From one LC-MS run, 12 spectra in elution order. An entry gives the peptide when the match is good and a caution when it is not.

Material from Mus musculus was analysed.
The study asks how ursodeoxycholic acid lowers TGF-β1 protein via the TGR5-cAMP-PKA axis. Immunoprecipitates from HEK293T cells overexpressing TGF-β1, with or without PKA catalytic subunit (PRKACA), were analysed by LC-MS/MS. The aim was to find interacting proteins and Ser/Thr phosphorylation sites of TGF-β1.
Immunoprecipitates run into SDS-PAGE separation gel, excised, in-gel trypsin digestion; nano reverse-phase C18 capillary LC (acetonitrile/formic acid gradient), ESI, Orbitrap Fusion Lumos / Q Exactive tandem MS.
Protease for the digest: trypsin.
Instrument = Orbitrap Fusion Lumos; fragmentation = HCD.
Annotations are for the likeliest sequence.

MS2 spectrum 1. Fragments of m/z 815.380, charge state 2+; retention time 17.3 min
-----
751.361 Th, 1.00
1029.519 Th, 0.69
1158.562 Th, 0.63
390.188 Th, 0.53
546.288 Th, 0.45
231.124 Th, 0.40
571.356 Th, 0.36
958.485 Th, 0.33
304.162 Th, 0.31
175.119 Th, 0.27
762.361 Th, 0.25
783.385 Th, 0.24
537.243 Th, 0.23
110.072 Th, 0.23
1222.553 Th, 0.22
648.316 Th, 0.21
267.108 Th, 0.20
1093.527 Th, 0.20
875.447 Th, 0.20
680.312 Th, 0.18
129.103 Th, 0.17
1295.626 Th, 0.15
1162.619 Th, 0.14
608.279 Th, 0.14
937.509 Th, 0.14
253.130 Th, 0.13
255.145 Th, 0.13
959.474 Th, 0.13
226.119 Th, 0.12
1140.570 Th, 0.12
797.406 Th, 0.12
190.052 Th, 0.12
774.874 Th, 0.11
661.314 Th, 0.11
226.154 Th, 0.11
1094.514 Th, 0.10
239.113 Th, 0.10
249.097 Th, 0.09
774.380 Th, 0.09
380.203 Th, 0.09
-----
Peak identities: 110.072 (imm. H) | 175.119 (y1+) | 253.130 (b2-H2O+) | 304.162 (y2+) | 380.203 (a3+) | 390.188 (b3-H2O+) | 537.243 (b4+) | 546.288 (y4+) | 608.279 (b5+) | 648.316 (y11-CH4SO++) | 661.314 (y5+) | 680.312 (y11++) | 762.361 (y6+) | 783.385 (prec-CH4SO++) | 875.447 (y7+) | 958.485 (y8-CH4SO+) | 1029.519 (y9-CH4SO+) | 1093.527 (y9+) | 1158.562 (y10-CH4SO+) | 1222.553 (y10+) | 1295.626 (y11-CH4SO+)
Top hit: [Formyl]-NKHEAM[Oxidation]ITDLEER
ID confidence: 75%
Other possibilities: NK[Formyl]HEAM[Oxidation]ITDLEER, 10%; another sequence or form, 15%

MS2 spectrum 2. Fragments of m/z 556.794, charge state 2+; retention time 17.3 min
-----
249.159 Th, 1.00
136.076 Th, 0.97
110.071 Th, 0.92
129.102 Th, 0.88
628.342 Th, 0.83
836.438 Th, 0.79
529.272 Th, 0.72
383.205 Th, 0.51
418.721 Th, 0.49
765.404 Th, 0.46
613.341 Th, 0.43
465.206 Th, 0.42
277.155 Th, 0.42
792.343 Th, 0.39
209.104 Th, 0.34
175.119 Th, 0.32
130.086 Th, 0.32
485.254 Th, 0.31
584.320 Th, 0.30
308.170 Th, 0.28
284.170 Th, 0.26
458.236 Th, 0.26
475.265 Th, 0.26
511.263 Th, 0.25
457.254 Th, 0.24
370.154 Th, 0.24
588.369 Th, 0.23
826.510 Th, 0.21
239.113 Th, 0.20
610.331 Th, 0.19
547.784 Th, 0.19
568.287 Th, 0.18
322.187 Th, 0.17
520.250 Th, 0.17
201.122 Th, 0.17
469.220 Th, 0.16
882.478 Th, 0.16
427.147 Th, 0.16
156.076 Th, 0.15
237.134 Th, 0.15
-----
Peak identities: 110.071 (imm. H) | 129.102 (y1-H2O+) | 130.086 (y1-NH3+) | 136.076 (imm. Y) | 209.104 (internal AH) | 237.134 (internal HV) | 249.159 (a2+) | 277.155 (b2+) | 284.170 (y2+) | 308.170 (internal AHV) | 322.187 (internal LAH) | 383.205 (y7++) | 418.721 (y8++) | 457.254 (a4+) | 458.236 (y4+) | 475.265 (y9++) | 485.254 (b4+) | 511.263 (y5-H2O+) | 529.272 (y5+) | 584.320 (b5+) | 610.331 (y6-H2O+) | 628.342 (y6+) | 765.404 (y7+) | 836.438 (y8+)
Top hit: YLAHVASSHK
ID confidence: 99%
Stretches of unproven order: H9-K10

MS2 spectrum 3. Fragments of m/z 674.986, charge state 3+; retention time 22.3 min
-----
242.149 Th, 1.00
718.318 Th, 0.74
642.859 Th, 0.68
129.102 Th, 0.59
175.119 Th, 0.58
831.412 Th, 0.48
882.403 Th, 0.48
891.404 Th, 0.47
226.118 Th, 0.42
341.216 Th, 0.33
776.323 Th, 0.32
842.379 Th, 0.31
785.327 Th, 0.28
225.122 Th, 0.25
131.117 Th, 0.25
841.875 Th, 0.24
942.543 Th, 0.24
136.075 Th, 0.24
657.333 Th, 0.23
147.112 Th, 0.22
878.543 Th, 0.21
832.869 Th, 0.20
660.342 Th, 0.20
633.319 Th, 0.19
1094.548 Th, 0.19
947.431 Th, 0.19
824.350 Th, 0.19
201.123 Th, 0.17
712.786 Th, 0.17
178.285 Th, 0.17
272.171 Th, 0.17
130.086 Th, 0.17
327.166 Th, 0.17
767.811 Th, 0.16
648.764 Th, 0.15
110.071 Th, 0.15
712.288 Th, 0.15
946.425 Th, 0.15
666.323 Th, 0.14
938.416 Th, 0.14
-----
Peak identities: 175.119 (y1+) | 225.122 (b2-NH3+) | 242.149 (b2+) | 341.216 (b3+) | 648.764 (y11-NH3++) | 660.342 (y5+) | 712.288 (y12-H2O++) | 712.786 (y12-NH3++) | 776.323 (y13-H2O++) | 785.327 (y13++) | 832.869 (y14-H2O++) | 841.875 (y14++) | 842.379 (y14++ 13C) | 882.403 (y15-H2O++) | 891.404 (y15++) | 946.425 (y16-H2O++)
Top hit: IQVLQQQADDAEERAER and an aluminium ion in place of three protons (+23.958 Da), position not fixed by the fragments
ID confidence: 40%
Other possibilities: another sequence or form, 60%

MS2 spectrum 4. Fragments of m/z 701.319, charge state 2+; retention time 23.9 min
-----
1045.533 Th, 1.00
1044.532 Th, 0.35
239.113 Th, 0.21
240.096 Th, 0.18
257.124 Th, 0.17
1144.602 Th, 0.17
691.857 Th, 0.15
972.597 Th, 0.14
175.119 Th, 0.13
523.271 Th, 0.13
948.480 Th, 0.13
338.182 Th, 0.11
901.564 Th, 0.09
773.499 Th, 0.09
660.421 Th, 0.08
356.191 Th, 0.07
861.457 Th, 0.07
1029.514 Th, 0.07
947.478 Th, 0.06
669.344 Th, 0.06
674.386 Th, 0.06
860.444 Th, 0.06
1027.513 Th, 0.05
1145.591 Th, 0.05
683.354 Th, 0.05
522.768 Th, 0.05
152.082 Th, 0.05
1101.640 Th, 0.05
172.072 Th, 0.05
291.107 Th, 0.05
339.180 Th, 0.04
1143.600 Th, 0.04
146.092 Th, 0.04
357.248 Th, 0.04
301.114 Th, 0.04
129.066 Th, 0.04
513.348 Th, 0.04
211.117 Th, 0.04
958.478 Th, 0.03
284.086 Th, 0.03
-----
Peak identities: 152.082 (a1+) | 175.119 (y1+) | 291.107 (b2-H2O+) | 958.478 (y8-CH4SO+) | 1029.514 (y9-CH4SO+)
Top hit: [Acetyl]-HEAM[Oxidation]ITDLEER
ID confidence: 25%
Other possibilities: another sequence or form, 75%

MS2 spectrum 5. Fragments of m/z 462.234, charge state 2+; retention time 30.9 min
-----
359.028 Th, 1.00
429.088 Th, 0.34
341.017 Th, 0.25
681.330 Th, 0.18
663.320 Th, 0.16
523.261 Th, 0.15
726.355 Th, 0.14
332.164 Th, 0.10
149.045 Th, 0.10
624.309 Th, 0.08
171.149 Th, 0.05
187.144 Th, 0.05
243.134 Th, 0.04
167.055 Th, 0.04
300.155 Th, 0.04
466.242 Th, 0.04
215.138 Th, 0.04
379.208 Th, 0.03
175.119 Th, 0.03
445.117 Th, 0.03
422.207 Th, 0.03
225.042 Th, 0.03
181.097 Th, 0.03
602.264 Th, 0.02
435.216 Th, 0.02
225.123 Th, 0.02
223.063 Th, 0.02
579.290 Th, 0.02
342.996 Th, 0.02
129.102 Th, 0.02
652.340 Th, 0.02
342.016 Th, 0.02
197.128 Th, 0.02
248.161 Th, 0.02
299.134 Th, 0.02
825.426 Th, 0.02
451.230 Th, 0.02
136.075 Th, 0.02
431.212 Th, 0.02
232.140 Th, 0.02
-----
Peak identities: 175.119 (y1+) | 215.138 (a2+) | 225.123 (b2-H2O+) | 232.140 (y2+) | 243.134 (b2+) | 300.155 (b3+) | 332.164 (y7-H2O++) | 379.208 (y3+) | 466.242 (y4+) | 523.261 (y5+) | 624.309 (y6+) | 663.320 (y7-H2O+) | 681.330 (y7+)
Top hit: [Formyl]-TLGTGSFGR
ID confidence: 80%
Other possibilities: T[Formyl]LGTGSFGR, 10%

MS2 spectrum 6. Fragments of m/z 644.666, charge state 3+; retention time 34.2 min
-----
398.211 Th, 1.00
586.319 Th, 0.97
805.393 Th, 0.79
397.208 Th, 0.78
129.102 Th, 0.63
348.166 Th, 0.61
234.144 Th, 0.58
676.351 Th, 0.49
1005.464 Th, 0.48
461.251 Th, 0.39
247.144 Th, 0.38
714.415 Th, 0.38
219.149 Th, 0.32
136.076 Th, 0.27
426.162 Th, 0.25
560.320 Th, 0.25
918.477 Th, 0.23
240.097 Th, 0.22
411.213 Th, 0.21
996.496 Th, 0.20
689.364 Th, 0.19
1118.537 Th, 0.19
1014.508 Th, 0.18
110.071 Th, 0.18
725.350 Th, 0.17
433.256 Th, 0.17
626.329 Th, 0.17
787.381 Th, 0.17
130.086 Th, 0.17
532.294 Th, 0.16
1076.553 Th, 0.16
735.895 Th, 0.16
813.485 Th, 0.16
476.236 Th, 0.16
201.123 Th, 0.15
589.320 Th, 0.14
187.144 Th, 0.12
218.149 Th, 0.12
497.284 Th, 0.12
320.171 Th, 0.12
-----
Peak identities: 129.102 (y1-H2O+) | 130.086 (y1-NH3+) | 201.123 (y2-NH3+) | 218.149 (y2+) | 476.236 (y4+) | 586.319 (y11-H2O++) | 589.320 (y5+) | 676.351 (y6+) | 725.350 (b6-H2O+) | 787.381 (y7-H2O+) | 805.393 (y7+) | 918.477 (y8+) | 996.496 (b9-H2O+) | 1014.508 (b9+) | 1076.553 (y10+)
Top hit: [Acetyl]-KKVDDDLGTIESLEEAK
ID confidence: 30%
Other possibilities: another sequence or form, 70%

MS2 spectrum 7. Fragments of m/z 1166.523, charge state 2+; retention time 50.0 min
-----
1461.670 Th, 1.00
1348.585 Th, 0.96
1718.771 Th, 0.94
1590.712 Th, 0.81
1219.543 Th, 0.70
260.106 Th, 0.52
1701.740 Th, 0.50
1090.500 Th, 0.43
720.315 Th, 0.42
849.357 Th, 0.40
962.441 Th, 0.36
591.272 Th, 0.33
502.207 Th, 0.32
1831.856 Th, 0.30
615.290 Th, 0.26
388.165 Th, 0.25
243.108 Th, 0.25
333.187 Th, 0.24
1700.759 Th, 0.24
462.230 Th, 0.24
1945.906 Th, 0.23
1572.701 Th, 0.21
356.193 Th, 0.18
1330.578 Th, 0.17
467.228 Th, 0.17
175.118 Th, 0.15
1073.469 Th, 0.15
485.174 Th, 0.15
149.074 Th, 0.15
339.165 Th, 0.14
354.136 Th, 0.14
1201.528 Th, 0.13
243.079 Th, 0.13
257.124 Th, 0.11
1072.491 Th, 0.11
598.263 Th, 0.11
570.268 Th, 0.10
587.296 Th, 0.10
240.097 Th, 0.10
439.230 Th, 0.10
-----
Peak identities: -
Top hit: unknown

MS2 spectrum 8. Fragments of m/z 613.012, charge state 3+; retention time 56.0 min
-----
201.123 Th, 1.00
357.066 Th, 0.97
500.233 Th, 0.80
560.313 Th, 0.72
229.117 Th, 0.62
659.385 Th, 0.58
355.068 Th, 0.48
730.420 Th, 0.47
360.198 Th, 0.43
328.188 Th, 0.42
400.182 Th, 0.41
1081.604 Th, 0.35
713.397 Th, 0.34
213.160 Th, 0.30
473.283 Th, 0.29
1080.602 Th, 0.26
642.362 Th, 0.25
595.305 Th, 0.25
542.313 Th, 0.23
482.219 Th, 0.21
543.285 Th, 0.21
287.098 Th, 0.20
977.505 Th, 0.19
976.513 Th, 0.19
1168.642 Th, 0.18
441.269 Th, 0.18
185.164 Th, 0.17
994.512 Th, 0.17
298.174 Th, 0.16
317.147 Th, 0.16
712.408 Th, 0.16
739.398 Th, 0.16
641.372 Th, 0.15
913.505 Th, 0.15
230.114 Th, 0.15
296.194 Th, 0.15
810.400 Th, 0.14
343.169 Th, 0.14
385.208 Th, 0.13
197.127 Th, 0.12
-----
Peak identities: 185.164 (internal IV-CO) | 201.123 (a2+) | 213.160 (internal IV) | 229.117 (b2+) | 230.114 (internal TQ) | 328.188 (b3+) | 343.169 (y3-NH3+) | 360.198 (y3+) | 441.269 (b4+) | 473.283 (y4+) | 542.313 (b5+) | 543.285 (y5-NH3+) | 560.313 (y5+) | 641.372 (y6-H2O+) | 642.362 (y6-NH3+) | 659.385 (y6+) | 712.408 (y7-H2O+) | 713.397 (y7-NH3+) | 730.420 (y7+) | 739.398 (b7+) | 913.505 (y9-NH3+) | 976.513 (b10-H2O+) | 977.505 (b10-NH3+) | 994.512 (b10+) | 1080.602 (y11-H2O+) | 1081.604 (y11-NH3+)
Top hit: DIVLTQS[Dehydrated]PASLAVSLGQR
ID confidence: 45%
Other possibilities: DIVLTQSPAS[Dehydrated]LAVSLGQR, 35%; DIVLT[Dehydrated]QSPASLAVSLGQR, 5%; another sequence or form, 15%

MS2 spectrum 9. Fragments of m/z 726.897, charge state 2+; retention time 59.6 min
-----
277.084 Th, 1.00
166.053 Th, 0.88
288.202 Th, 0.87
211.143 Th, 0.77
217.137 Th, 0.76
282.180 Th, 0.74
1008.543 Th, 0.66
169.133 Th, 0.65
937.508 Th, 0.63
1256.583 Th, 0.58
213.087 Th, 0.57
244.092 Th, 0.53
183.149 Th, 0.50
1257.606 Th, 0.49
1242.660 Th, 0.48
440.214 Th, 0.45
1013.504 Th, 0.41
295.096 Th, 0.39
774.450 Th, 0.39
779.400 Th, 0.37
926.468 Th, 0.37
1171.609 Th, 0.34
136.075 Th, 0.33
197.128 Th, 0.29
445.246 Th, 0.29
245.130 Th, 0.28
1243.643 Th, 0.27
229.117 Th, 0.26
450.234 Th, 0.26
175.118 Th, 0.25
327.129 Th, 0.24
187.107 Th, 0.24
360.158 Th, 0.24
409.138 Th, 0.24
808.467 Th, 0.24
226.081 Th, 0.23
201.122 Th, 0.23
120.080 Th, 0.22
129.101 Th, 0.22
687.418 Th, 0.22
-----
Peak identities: 136.075 (imm. Y) | 175.118 (y1+) | 183.149 (a2+) | 211.143 (b2+) | 282.180 (b3+) | 288.202 (y2+) | 445.246 (b4+) | 687.418 (y6+) | 774.450 (y7+) | 937.508 (y8+) | 1008.543 (y9+) | 1171.609 (y10+) | 1242.660 (y11+)
Top hit: [Delta:H(2)C(2)]-IAAYAYSALSQIR
ID confidence: 85%
Other possibilities: another sequence or form, 15%
Stretches of unproven order: I1-A2, A8-Q11

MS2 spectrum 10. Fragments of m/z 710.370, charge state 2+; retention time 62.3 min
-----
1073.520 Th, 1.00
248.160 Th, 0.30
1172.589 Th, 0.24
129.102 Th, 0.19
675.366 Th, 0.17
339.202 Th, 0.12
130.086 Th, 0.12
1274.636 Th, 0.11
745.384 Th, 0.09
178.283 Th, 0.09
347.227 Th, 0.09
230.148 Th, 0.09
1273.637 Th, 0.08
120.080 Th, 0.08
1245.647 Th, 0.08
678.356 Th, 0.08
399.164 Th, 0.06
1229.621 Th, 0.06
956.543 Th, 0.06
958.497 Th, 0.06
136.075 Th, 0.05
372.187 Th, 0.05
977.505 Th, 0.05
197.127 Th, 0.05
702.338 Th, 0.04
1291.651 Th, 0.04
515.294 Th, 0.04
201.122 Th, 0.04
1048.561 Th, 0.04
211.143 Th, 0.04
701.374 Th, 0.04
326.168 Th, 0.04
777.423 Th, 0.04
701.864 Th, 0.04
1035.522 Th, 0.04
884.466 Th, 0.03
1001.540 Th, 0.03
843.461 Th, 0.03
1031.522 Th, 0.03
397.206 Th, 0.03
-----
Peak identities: 120.080 (imm. F) | 129.102 (y1-H2O+) | 130.086 (y1-NH3+) | 201.122 (internal VT) | 230.148 (y2-H2O+) | 248.160 (y2+) | 347.227 (y3+) | 372.187 (b3+) | 399.164 (internal PWD) | 675.366 (b5+) | 701.374 (prec-H2O++) | 701.864 (prec-NH3++) | 745.384 (y6+) | 884.466 (y7-NH3+) | 958.497 (b7+) | 1031.522 (y8-NH3+) | 1048.561 (y8+) | 1073.520 (b8+) | 1172.589 (b9+) | 1245.647 (a10+) | 1273.637 (b10+) | 1274.636 (b10+ 13C)
Top hit: Q[Ammonia-loss]FLFRPWDVTK
ID confidence: 70%
Other possibilities: another sequence or form, 30%

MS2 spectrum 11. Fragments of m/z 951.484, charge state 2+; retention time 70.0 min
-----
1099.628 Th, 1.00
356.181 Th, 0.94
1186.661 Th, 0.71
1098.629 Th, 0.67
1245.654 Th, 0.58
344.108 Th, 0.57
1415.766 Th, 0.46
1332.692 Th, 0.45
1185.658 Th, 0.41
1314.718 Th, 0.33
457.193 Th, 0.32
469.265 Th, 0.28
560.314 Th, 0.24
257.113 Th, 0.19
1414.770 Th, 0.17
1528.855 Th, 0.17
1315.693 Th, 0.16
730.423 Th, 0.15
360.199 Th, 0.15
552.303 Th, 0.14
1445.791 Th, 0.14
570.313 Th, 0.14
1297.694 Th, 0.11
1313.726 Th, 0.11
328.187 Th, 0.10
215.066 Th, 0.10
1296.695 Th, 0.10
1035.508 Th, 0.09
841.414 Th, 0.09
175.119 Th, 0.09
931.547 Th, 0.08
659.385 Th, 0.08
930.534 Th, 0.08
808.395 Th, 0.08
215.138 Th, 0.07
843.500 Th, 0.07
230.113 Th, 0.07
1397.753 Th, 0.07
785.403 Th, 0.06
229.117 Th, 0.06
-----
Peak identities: 175.119 (y1+) | 215.066 (b2+) | 344.108 (b3+) | 457.193 (b4+) | 808.395 (y7+) | 1245.654 (y11+) | 1332.692 (y12+)
Top hit: [Formyl]-GEELLSPLNLEQAAYAR
ID confidence: 80%
Other possibilities: another sequence or form, 20%

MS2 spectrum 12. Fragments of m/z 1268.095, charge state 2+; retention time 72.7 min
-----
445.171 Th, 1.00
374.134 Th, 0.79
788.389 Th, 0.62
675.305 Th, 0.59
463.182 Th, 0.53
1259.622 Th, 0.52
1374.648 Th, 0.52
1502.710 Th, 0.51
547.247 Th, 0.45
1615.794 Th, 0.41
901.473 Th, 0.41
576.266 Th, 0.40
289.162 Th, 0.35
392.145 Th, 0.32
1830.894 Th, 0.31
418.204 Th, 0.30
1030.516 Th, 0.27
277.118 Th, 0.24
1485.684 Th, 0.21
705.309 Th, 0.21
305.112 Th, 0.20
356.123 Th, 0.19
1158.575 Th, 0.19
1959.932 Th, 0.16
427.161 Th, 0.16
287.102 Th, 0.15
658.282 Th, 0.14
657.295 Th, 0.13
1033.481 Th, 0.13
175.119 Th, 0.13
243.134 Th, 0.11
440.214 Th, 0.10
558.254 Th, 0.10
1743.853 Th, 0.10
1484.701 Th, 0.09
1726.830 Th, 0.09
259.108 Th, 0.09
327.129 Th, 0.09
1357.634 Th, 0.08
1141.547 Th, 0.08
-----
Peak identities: 175.119 (y1+) | 243.134 (internal LE) | 277.118 (a2+) | 287.102 (b2-H2O+) | 289.162 (y2+) | 305.112 (b2+) | 374.134 (b3-H2O+) | 392.145 (b3+) | 418.204 (y3+) | 445.171 (b4-H2O+) | 463.182 (b4+) | 547.247 (y4+) | 558.254 (b5-H2O+) | 576.266 (b5+) | 657.295 (y5-H2O+) | 658.282 (y5-NH3+) | 675.305 (y5+) | 705.309 (b6+) | 788.389 (y6+) | 901.473 (y7+) | 1030.516 (y8+) | 1033.481 (b9+) | 1141.547 (y9-NH3+) | 1158.575 (y9+) | 1259.622 (y10+) | 1357.634 (y11-NH3+) | 1374.648 (y11+) | 1484.701 (y12-H2O+) | 1485.684 (y12-NH3+) | 1502.710 (y12+) | 1615.794 (y13+) | 1726.830 (y14-NH3+) | 1743.853 (y14+) | 1830.894 (y15+) | 1959.932 (y16+)
Top hit: [Acetyl]-DFSALESQLQDTQELLQEENR
ID confidence: 85%
Other possibilities: another sequence or form, 15%
Stretches of unproven order: D1-F2